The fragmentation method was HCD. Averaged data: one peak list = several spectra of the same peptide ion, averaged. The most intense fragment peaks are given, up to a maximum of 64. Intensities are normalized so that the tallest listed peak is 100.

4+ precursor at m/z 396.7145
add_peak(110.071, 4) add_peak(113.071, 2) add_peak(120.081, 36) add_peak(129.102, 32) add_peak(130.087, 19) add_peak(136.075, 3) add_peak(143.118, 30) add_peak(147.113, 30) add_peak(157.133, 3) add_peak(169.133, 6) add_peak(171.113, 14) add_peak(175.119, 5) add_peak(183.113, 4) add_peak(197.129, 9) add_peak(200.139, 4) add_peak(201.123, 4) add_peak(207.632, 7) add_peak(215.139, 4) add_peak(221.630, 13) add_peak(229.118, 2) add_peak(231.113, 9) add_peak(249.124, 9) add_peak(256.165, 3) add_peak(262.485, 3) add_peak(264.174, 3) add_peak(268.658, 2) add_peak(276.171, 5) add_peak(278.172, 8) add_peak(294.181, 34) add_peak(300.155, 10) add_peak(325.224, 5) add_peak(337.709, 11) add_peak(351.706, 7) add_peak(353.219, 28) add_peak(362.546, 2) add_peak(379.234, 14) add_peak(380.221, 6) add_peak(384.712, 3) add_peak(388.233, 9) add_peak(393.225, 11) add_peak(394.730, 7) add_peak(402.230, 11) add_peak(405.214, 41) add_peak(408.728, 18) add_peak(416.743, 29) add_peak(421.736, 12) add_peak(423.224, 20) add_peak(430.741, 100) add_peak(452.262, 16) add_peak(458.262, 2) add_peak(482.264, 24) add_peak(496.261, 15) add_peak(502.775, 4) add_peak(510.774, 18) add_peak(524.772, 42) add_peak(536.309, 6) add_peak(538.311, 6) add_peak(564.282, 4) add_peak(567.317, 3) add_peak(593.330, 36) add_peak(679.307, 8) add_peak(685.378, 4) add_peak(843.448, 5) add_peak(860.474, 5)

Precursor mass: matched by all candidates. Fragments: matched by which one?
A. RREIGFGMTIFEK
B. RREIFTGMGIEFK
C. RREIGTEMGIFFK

Answer B: RREIFTGMGIEFK.

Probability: 0.99
Interpreted peaks: 147.113 (y1 +K) | 294.181 (y2 +F) | 423.224 (y3 +E) | 536.309 (y4 +I) | 268.658 (y4 2+) | 593.330 (y5 +G) | 221.630 (b3 2+ +RRE) | 278.172 (b4 2+ +I) | 351.706 (b5 2+ +F) | 402.230 (b6 2+ +T) | 860.474 (b7 +G) | 430.741 (b7 2+) | 496.261 (b8 2+ +M) | 524.772 (b9 2+ +G) | 129.102 (y1-H2O) | 130.087 (y1-NH3) | 276.171 (y2-H2O) | 405.214 (y3-H2O) | 538.311 (b4-NH3) | 685.378 (b5-NH3) | 393.225 (b6-H2O 2+) | 843.448 (b7-NH3) | 421.736 (b7-H2O 2+) | 143.118 (int(GI-CO)) | 171.113 (int(GI)) | 231.113 (int(FT-H2O)) | 249.124 (int(FT)) | 300.155 (int(GIE)) | 120.081 (Imm-F)